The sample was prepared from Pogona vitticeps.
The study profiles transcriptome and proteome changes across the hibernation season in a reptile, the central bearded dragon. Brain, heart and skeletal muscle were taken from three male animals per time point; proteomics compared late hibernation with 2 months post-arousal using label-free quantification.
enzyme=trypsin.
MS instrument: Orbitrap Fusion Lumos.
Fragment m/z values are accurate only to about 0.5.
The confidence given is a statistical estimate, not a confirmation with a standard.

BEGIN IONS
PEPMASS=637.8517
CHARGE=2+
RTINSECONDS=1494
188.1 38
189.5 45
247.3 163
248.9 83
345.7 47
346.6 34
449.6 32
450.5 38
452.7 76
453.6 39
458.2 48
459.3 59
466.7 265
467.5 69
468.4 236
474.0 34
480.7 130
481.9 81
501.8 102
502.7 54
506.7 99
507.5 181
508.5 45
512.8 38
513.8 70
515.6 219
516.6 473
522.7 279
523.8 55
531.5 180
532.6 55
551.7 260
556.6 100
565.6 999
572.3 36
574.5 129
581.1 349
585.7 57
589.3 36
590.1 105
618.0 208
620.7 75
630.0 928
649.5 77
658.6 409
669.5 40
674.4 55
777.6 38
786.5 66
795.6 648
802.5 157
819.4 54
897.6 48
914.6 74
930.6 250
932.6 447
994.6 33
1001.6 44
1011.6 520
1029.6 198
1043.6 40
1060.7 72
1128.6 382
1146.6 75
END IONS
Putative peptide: DVQHHGQKVVK
Confidence: 99%
Monoisotopic mass: 1273.6891 Da
Mass error: -0.2 ppm
Intensity explained: 34%
Bond coverage: 9 of 10
Observed mass: 1273.689 Da
Residues the ladder does not order: D1-V2
Matched peaks: 795.6 (y7) | 1011.6 (b9-H2O) | 932.6 (y8) | 658.6 (y6) | 1128.6 (b10) | 930.6 (b8) | 515.6 (b9++) | 1029.6 (b9) | 802.5 (b7) | 1060.7 (y9) | 674.4 (b6) | 1001.6 (a9) | 1043.6 (y9-NH3) | 777.6 (y7-H2O)